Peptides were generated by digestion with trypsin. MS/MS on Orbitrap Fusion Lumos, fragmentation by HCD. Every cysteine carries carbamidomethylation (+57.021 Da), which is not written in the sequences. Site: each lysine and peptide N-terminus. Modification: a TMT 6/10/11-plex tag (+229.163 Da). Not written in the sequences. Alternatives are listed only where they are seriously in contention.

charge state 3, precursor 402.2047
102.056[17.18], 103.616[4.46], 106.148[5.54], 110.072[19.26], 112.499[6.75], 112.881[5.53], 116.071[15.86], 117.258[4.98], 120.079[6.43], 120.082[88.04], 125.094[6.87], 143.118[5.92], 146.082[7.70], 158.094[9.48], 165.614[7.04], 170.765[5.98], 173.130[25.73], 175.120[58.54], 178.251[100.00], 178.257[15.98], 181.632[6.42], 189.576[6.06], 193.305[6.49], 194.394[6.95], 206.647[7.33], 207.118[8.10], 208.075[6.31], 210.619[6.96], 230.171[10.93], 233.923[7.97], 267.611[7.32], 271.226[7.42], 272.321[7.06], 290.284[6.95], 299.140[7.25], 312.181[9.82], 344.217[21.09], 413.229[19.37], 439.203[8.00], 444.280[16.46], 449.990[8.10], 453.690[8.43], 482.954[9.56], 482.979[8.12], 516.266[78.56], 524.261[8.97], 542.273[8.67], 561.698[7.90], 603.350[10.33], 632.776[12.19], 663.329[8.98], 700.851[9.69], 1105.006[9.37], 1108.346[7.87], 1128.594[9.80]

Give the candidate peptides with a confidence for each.
NGDFETHR - high

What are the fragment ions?
y1 = 175.120; y2 = 312.181; y3 = 413.229; y3++ = 207.118; y4 = 542.273; b1 = 344.217; b3 = 516.266; b4 = 663.329; y1-NH3 = 158.094; y4-H2O = 524.261; E immonium = 102.056; H immonium = 110.072; F immonium = 120.082; intact tag = 230.171

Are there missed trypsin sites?
None present.

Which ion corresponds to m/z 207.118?
What appears at m/z 207.118 is y3++, namely the last 3 residues (THR), charge 2+.

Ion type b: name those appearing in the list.
b1, b3 and b4.